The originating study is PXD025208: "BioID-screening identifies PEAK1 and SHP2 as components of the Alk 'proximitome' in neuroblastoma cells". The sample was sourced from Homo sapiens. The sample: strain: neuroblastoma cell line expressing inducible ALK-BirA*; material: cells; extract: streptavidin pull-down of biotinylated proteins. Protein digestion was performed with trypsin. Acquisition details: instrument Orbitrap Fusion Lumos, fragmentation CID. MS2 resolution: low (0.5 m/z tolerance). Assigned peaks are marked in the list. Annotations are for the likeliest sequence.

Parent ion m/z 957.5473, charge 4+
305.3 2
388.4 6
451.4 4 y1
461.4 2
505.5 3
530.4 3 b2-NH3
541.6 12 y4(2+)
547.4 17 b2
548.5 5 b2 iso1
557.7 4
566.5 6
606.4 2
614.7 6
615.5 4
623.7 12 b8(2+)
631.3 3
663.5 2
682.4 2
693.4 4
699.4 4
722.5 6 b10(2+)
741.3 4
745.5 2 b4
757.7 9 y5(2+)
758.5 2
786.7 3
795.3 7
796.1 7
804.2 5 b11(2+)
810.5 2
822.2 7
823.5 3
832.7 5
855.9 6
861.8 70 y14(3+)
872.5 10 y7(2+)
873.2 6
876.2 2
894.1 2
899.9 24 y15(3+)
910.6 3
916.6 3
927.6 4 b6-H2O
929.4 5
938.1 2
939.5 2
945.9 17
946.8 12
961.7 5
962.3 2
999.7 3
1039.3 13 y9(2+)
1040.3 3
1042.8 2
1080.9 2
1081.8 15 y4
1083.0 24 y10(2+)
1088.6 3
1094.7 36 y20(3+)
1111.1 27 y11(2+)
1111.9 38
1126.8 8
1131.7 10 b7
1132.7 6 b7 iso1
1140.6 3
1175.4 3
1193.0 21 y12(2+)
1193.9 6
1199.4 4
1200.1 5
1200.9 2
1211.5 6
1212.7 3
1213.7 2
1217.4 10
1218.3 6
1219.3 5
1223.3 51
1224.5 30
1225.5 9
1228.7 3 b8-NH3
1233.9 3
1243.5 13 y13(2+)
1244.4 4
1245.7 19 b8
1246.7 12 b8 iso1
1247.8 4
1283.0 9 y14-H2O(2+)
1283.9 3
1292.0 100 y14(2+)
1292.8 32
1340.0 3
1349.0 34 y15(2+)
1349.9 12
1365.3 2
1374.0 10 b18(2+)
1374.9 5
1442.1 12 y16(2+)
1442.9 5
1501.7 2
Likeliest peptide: NK(tmtpro)PTSLWNPTYGSWFTEK(tmtpro)PTK(tmtpro)K(tmtpro) (prob. 0.99)
Modifications: a TMTpro tag on K2, a TMTpro tag on K18, a TMTpro tag on K21 and a TMTpro tag on K22 | Calculated monoisotopic mass: 3826.1564 Da | Protein: ALK tyrosine kinase receptor (ALK, Q9UM73) | Protein's organism: Homo sapiens | Order not shown by the fragments: N1-K2, P3-T4, S5-L6, W14-F15, T16-E17, P19-K21